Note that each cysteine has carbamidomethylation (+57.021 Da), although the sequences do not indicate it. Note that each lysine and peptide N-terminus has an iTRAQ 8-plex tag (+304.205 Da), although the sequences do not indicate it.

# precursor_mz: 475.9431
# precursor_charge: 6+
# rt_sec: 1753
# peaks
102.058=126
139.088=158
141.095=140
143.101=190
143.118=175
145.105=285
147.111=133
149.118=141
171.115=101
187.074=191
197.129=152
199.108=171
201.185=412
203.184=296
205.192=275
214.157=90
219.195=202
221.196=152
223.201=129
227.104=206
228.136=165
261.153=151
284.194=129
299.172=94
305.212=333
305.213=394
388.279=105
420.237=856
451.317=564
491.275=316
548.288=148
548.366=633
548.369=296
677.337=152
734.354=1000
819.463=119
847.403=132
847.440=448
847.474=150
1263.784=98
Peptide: DAGEGLLAVQITDPEGKPK, probability 99%
PTMs: only the fixed ones
Monoisotopic mass: 2849.6267 Da
Bond coverage: 9 of 18
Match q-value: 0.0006
Source protein: Calponin-homology (CH) domain-containing protein (FLNA, A0ABI7VSR4)
Residues: 1574-1592
Taxon: Felis catus
Observed mass: 2849.615 Da
Peak labels: {"GLL internal": 284.194, "AVQ internal": 299.172, "whole tag": 305.212, "b1": 420.237, "y1": 451.317, "b2": 491.275, "b3": 548.288, "y2": 548.369, "b4": 677.337, "b5": 734.354, "b6": 847.440, "y6": 1263.784}

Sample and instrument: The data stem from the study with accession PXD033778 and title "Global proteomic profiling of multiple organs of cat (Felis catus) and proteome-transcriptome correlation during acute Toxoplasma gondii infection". The sample derives from Felis catus. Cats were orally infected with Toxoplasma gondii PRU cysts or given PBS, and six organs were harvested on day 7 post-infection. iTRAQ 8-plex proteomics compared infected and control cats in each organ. Conditions of this sample: time: 7 days post-infection. The protease here was trypsin. Acquisition instrument: TripleTOF 5600.